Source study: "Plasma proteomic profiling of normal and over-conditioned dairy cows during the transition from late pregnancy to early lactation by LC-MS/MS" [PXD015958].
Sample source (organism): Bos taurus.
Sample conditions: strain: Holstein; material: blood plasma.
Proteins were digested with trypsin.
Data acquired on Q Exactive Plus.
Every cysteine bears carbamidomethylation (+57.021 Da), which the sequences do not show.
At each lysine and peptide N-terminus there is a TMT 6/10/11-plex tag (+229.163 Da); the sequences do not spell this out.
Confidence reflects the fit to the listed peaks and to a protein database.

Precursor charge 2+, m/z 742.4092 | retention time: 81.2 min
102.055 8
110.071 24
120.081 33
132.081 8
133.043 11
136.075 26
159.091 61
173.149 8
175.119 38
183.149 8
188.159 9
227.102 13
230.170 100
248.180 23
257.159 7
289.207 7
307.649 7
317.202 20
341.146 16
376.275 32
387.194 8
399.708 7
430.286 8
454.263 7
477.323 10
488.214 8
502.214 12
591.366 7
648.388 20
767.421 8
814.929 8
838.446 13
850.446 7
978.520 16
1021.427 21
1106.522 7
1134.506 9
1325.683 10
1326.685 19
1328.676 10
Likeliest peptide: SLSSYAVSWVR (confidence 99%)
Molecular formula: C65[13C]4H107N16[15N]O19
Calculated mass: 1482.8034 Da
Error: +0.3 ppm
Cleavages seen: 4 of 10
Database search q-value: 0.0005
Protein match: Ig-like domain-containing protein (LOC104968484, G3N188)
Protein's organism: Bos taurus
Observed mass: 1482.804 Da
Order not fixed by the main ion series: S3-A6, V7-V10
Marked peaks: 230.170 intact tag, 159.091 immonium W, 175.119 y(1)+, 136.075 immonium Y, 317.202 b(1)+, 838.446 b(6)+, 430.286 b(2)+, 257.159 y(2)-NH3+, 289.207 a(1)+